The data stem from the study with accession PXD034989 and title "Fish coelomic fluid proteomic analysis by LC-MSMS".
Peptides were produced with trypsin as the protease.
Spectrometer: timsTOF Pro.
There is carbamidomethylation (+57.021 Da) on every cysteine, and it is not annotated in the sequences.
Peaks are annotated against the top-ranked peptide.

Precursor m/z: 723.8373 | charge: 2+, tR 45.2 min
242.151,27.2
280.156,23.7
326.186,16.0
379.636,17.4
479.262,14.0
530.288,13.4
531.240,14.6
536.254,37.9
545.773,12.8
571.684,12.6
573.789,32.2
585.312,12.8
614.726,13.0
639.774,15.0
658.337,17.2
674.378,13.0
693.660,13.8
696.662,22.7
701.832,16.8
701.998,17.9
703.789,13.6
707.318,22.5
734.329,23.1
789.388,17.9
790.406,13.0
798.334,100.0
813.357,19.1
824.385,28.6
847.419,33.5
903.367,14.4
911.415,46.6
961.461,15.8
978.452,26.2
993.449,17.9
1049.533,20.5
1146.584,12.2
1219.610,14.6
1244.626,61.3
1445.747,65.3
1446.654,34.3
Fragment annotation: y8 = 798.334, y9 +I = 911.415, b3 +GAL = 242.151, b5 +YM = 536.254, y8-CH4SO = 734.329, y9-CH4SO = 847.419, y10-CH4SO = 978.452, p = 1446.654
Peptide call: GALYMISDASGSM(ox)K (60%) or none of these (40%)
Neutral mass: 1445.660 Da